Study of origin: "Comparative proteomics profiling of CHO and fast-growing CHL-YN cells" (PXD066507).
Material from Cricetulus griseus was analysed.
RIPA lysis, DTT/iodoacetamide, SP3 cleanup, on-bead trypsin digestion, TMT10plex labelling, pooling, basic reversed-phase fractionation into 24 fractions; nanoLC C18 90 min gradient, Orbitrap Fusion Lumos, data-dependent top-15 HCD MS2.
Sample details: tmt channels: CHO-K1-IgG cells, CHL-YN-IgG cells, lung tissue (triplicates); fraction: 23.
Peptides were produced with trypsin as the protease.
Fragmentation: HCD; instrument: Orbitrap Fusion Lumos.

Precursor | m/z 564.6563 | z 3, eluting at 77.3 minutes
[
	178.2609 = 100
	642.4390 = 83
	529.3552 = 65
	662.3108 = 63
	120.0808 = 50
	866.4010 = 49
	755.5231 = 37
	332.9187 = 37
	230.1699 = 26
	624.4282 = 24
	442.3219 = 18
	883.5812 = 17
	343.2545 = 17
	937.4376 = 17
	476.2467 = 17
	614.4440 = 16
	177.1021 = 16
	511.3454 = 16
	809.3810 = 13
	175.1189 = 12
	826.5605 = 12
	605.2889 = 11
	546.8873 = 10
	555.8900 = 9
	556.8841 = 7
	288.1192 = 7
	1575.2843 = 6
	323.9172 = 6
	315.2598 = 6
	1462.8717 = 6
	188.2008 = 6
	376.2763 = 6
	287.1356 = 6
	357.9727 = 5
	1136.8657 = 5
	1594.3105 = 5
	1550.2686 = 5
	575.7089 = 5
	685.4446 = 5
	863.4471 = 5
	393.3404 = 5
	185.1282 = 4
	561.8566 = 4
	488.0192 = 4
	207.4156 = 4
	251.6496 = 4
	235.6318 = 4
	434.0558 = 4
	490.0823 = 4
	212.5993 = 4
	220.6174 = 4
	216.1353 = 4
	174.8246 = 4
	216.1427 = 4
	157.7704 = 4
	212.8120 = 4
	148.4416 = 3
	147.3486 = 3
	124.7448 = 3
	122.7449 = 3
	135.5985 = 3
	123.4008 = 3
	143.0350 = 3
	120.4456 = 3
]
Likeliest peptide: (tmt)-IVSLLAGFGETAER - 99%
Modifications: a TMT 6/10/11-plex tag on the N-terminus
Precursor mass error: +0.8 ppm
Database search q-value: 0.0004
Source protein: Legumain (Lgmn, G3I1H5)
Ion assignments:
b4 642.4390
b3 529.3552
y6 662.3108
imm F 120.0808
y8 866.4010
b5 755.5231
whole tag 230.1699
b4-H2O 624.4282
b2 442.3219
b7 883.5812
b1 343.2545
y9 937.4376
y4 476.2467
a4 614.4440
b3-H2O 511.3454
y7 809.3810
y1 175.1189
b6 826.5605
y5 605.2889
internal GET 288.1192
a1 315.2598
y2-NH3 287.1356
internal LA 185.1282